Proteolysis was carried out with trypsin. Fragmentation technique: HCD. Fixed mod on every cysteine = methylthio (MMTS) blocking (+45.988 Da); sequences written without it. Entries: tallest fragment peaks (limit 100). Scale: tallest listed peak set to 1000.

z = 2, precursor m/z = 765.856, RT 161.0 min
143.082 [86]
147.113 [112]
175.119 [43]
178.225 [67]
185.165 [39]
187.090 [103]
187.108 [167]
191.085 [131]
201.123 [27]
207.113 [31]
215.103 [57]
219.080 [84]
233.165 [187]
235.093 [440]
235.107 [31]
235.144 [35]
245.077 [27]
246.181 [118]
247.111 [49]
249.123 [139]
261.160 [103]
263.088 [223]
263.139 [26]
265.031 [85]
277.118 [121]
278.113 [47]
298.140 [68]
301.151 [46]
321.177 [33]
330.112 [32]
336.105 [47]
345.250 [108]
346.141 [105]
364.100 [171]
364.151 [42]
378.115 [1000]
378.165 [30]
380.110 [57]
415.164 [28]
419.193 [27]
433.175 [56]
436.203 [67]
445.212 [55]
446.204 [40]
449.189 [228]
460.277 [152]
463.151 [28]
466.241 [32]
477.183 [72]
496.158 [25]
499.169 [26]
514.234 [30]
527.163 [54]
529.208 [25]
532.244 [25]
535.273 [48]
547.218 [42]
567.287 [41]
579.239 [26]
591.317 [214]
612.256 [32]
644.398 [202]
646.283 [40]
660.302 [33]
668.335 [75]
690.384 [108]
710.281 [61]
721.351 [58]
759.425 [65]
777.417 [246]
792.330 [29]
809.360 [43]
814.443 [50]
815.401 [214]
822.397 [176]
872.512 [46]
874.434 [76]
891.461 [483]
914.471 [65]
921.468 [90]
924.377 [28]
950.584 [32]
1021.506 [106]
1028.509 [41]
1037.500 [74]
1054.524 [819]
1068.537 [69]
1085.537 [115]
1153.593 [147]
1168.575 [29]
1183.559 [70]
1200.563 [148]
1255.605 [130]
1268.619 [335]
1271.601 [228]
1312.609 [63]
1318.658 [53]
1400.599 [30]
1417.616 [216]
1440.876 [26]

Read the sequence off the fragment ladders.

Precursor m/z 765.856, charge 2+, neutral mass 1529.697 Da.

y series, read from the C-terminus, beginning at water plus a proton (19.018):
y1 147.113: +128.095 = K
y2 246.181: +99.068 = V
y3 345.250: +99.069 = V
y4 460.277: +115.027 = D
y5 591.317: +131.040 = M
y6 690.384: +99.067 = V
y7 777.417: +87.033 = S
y8 891.461: +114.044 = N
y9 1054.524: +163.063 = Y
y10 1153.593: +99.069 = V
y11 1268.619: +115.026 = D
y12 1417.616: +148.997 = C(+45.99)
End of the y ladder to MH+: 113.09 = L/I

Take a proton (1.007) as the start and read the b series from the N-terminus:
b2 263.088: +262.081 = a mass that would fit C(+45.99) + L/I, or D + F, or D + M(+15.99), or M + M
b3 378.115: +115.027 = D
b4 477.183: +99.068 = V

Peptide matched to the spectrum: ICDVYNSVMDVVK, computed mass 1529.693 Da. Telling L from I takes more than these masses.

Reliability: 99%
Explained peaks: {"y(1)": 147.11, "int(SV)": 187.11, "int(DV)": 215.10, "a(2)": 235.09, "int(VY-CO)": 235.14, "b(2)-H2O": 245.08, "y(2)": 246.18, "b(2)": 263.09, "int(VY)": 263.14, "int(CD)": 265.03, "int(YN)": 278.11, "int(NSV)": 301.15, "y(3)": 345.25, "int(VMD)": 346.14, "int(CDV)": 364.10, "b(3)": 378.12, "int(DVY)": 378.17, "int(SVMD)": 433.18, "int(VMDV)": 445.21, "a(4)": 449.19, "y(4)": 460.28, "b(4)": 477.18, "int(CDVY)": 527.16, "y(5)": 591.32, "y(6)": 690.38, "y(7)": 777.42, "y(8)-NH3": 874.43, "y(8)": 891.46, "y(9)-NH3": 1037.50, "y(9)": 1054.52, "y(10)": 1153.59, "y(11)": 1268.62, "y(12)-NH3": 1400.60, "y(12)": 1417.62}